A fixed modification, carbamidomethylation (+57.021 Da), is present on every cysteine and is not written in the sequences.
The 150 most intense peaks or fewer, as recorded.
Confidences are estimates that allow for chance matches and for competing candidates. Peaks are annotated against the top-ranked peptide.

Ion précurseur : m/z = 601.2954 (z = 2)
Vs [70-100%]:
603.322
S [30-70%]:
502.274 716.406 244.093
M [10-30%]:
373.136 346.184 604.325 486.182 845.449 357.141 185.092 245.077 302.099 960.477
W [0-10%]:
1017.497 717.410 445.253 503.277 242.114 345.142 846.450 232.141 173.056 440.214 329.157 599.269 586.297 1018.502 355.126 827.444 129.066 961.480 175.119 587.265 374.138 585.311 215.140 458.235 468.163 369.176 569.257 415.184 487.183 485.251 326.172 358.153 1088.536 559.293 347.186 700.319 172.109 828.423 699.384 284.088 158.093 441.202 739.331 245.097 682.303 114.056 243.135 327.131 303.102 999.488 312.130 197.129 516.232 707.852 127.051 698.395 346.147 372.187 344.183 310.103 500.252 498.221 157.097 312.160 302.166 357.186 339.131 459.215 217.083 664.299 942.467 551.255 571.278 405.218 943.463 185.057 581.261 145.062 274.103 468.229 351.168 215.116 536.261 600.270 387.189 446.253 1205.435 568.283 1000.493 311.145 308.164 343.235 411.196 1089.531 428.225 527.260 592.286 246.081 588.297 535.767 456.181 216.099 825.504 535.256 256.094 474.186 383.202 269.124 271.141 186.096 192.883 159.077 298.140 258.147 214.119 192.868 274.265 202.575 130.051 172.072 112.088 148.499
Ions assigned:
  175.119 y1 +R
  232.141 y2 +G
  346.184 y3 +N
  445.253 y4 +V
  502.274 y5 +G
  603.322 y6 +T
  302.166 y6++
  716.406 y7 +I
  845.449 y8 +E
  960.477 y9 +D
  1017.497 y10 +G
  1088.536 y11 +A
  114.056 b1 +[+42.0106]-A
  185.092 b2 +A
  242.114 b3 +G
  357.141 b4 +D
  486.182 b5 +E
  599.269 b6 +I
  700.319 b7 +T
  158.093 y1-NH3
  215.116 y2-NH3
  329.157 y3-NH3
  428.225 y4-NH3
  485.251 y5-NH3
  585.311 y6-H2O
  586.297 y6-NH3
  698.395 y7-H2O
  699.384 y7-NH3
  827.444 y8-H2O
  828.423 y8-NH3
  942.467 y9-H2O
  999.488 y10-H2O
  500.252 y10-H2O++
  535.767 y11-H2O++
  536.261 y11-NH3++
  339.131 b4-H2O
  581.261 b6-H2O
  682.303 b7-H2O
  739.331 b8-H2O
  157.097 a2
  214.119 a3
  592.286 precursor-H2O++
  129.066 internal AG
  145.062 internal GD-CO
  159.077 internal TG
  172.072 internal NG
  173.056 internal GD
  197.129 internal IT-H2O
  215.140 internal IT
  217.083 internal DE-CO
  243.135 internal EI
  244.093 internal AGD
  245.077 internal DE
  258.147 internal TGV
  271.141 internal GVN
  284.088 internal GDE-H2O
  302.099 internal GDE
  326.172 internal EIT-H2O
  344.183 internal EIT
  372.187 internal TGVN
  373.136 internal AGDE
  415.184 internal GDEI
  112.088 immonium R-NH3
  186.096 b2 isotope
  245.097 internal AGD isotope
  246.081 internal DE isotope
  303.102 internal GDE isotope
  347.186 y3 isotope
  374.138 internal AGDE isotope
  446.253 y4 isotope
  487.183 b5 isotope
  503.277 y5 isotope
  600.270 b6 isotope
  604.325 y6 isotope
  717.410 y7 isotope
  846.450 y8 isotope
  943.463 y9-H2O isotope
  961.480 y9 isotope
  1000.493 y10-H2O isotope
  1018.502 y10 isotope
  1089.531 y11 isotope
Ranking:
* [+42.0106]-AAGDEITGVNGR (prob. 0.99)
Modified residues: acetylation on the N-terminus
Calculated mass: 1200.5735 Da
Explained intensity: 90%
Protein match: PRKCA-binding protein (PICK1, Q9NRD5)
Residues: 65-76
Species: Homo sapiens

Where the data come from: The sample derives from Homo sapiens. The experiment used HCD for fragmentation.